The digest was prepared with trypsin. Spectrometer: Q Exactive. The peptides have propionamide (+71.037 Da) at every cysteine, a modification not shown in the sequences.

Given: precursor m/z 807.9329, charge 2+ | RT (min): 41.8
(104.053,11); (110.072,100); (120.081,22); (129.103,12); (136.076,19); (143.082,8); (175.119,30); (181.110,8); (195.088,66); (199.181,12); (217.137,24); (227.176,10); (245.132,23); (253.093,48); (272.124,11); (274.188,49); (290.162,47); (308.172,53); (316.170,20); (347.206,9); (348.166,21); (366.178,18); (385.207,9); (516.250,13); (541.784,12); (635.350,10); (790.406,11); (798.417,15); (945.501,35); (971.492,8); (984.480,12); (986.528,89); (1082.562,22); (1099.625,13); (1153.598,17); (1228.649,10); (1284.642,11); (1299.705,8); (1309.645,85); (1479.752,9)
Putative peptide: MLAAELPVGLGTDATR (very strong)
Modified residues: none
Elemental formula: C69H119N19O23S
Monoisotopic mass: 1613.8447 Da
Mass error: +4.1 ppm
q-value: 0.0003
Observed mass: 1613.851 Da
Residues the ladder does not order: M1-L2, P7-V8, G9-D13, A14-T15
Explained peaks: 175.119 [y1] | 347.206 [y3] | 790.406 [y8] | 986.528 [y10] | 1228.649 [y12] | 245.132 [b2] | 316.170 [b3] | 516.250 [b5] | 217.137 [a2] | 272.124 [int(AAE)] | 385.207 [int(LAAE)] | 104.053 [imm(M)]